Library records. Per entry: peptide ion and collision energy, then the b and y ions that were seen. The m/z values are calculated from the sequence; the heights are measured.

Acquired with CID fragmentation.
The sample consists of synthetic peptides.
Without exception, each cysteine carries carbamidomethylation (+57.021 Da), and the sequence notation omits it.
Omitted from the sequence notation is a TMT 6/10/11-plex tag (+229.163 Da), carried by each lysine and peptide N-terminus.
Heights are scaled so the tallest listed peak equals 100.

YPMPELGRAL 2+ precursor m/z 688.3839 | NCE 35
393.234 [42] [b1+]
416.262 [5] [y4+]
490.286 [3] [b2+]
529.346 [27] [y5+]
587.318 [29] [b8++]
621.327 [17] [b3+]
622.837 [42] [b9++]
658.388 [2] [y6+]
755.441 [10] [y7+]
847.422 [27] [b5+]
886.482 [3] [y8+]
960.506 [9] [b6+]
983.534 [100] [y9+]
1017.528 [3] [b7+]

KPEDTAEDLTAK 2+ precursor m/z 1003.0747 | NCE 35
376.276 [19] [y1+]
447.313 [14] [y2+]
548.361 [13] [y3+]
550.821 [1] [b6++]
587.428 [100] [b1+]
615.343 [2] [b7++]
661.445 [66] [y4+]
672.856 [9] [b8++]
684.481 [2] [b2+]
729.398 [4] [b9++]
776.472 [16] [y5+]
779.922 [3] [b10++]
813.523 [13] [b3+]
815.440 [4] [b11++]
905.514 [6] [y6+]
928.550 [93] [b4+]
976.551 [8] [y7+]
1029.598 [3] [b5+]
1077.599 [77] [y8+]
1100.635 [5] [b6+]
1192.626 [11] [y9+]
1229.678 [9] [b7+]
1321.668 [1] [y10+]
1344.705 [47] [b8+]
1418.721 [90] [y11+]
1457.789 [7] [b9+]
1558.836 [3] [b10+]
1629.874 [6] [b11+]

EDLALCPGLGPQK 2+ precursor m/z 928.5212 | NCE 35
359.213 [9] [b1+]
376.276 [34] [y1+]
463.287 [2] [y7++]
474.240 [49] [b2+]
504.334 [1] [y2+]
587.324 [18] [b3+]
599.844 [1] [y9++]
601.387 [29] [y3+]
658.409 [100] [y4+]
691.905 [2] [y11++]
749.418 [1] [y12++]
771.493 [89] [y5+]
828.514 [18] [y6+]
931.476 [5] [b6+]
1028.528 [2] [b7+]
1085.550 [46] [b8+]
1198.682 [51] [y9+]
1255.655 [13] [b10+]
1269.719 [22] [y10+]
1382.803 [29] [y11+]
1480.767 [12] [b12+]
1497.830 [8] [y12+]

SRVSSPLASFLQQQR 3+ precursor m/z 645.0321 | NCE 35
216.122 [1] [y3++]
237.155 [5] [b2++]
280.151 [1] [y4++]
286.690 [7] [b3++]
303.178 [7] [y2+]
317.202 [2] [b1+]
330.206 [8] [b4++]
336.693 [4] [y5++]
373.722 [23] [b5++]
410.227 [3] [y6++]
422.248 [17] [b6++]
431.236 [26] [y3+]
453.743 [3] [y7++]
473.303 [11] [b2+]
478.790 [64] [b7++]
489.262 [10] [y8++]
545.804 [5] [y9++]
557.825 [100] [b9++]
559.295 [73] [y4+]
594.330 [12] [y10++]
631.359 [51] [b10++]
637.846 [2] [y11++]
659.404 [7] [b4+]
672.379 [79] [y5+]
681.362 [3] [y12++]
687.901 [43] [b11++]
730.896 [10] [y13++]
746.436 [8] [b5+]
751.930 [38] [b12++]
808.947 [12] [y14++]
815.959 [20] [b13++]
819.447 [40] [y6+]
843.489 [7] [b6+]
879.989 [44] [b14++]
906.479 [69] [y7+]
956.573 [15] [b7+]
977.516 [51] [y8+]
1027.610 [14] [b8+]
1090.600 [7] [y9+]
1114.642 [10] [b9+]
1187.653 [18] [y10+]
1261.710 [5] [b10+]
1274.685 [2] [y11+]
1361.717 [1] [y12+]
1374.794 [3] [b11+]
1460.786 [1] [y13+]
1502.853 [1] [b12+]